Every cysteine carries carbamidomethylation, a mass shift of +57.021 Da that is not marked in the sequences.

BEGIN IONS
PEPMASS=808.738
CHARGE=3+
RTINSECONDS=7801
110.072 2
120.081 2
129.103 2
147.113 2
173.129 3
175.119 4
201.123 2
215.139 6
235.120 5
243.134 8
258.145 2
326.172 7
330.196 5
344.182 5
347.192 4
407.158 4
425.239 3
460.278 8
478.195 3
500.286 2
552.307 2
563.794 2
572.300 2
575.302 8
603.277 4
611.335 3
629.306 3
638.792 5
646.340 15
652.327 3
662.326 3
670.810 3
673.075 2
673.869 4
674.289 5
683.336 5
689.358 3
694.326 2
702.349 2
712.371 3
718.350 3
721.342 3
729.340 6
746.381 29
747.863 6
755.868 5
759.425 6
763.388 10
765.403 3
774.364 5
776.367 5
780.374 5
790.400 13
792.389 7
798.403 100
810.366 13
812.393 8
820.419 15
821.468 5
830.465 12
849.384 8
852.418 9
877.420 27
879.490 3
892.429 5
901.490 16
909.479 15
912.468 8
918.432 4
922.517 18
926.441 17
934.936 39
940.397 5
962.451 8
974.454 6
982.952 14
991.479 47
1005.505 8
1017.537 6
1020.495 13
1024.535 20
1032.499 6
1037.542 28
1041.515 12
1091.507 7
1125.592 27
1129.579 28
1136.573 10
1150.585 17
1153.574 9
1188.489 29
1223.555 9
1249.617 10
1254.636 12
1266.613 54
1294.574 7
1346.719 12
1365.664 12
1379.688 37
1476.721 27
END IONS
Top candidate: IETVLDNEQQESHAAIADLAEK
ID confidence: almost certain
Other candidates: n/a
Modifications: none
Calculated mass: 2423.1816 Da
Bond coverage: 15 of 21
Protein match: FACT complex subunit (BN1205_052330, A0A125YHC5)
Protein positions: 274-295
Protein's organism: Toxoplasma gondii
Order taken from the database: I1-E2, N7-Q10, S12-H13, A20-E21
Peak annotations: 110.072 is imm H; 129.103 is y1-H2O; 147.113 is y1; 215.139 is a2; 243.134 is b2; 258.145 is y2-H2O; 326.172 is b3-H2O; 344.182 is b3; 347.192 is y3; 425.239 is b4-H2O; 460.278 is y4; 575.302 is y5; 646.340 is y6; 683.336 is y13-NH3++; 759.425 is y7; 830.465 is y8; 877.420 is y16++; 901.490 is y9; 934.936 is y17++; 974.454 is b18-NH3++; 991.479 is y18++; 1032.499 is y19-NH3++; 1125.592 is y11; 1254.636 is y12; 1365.664 is y13-NH3

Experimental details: Organisms in this study: Homo sapiens and Toxoplasma gondii RH. Conditions of this sample: strain: RH AP2XII-1 mAID / AP2XI-2 mAID; material: infected human foreskin fibroblast cells; genotype: AP2XII-1 and AP2XI-2 conditional double knockdown (auxin-inducible degron); treatment: indole-3-acetic acid (AP2 depletion); time: 48 h; medium: DMEM with 10% fetal bovine serum. The protein sample was treated with trypsin for digestion. The instrument used was Q Exactive HF.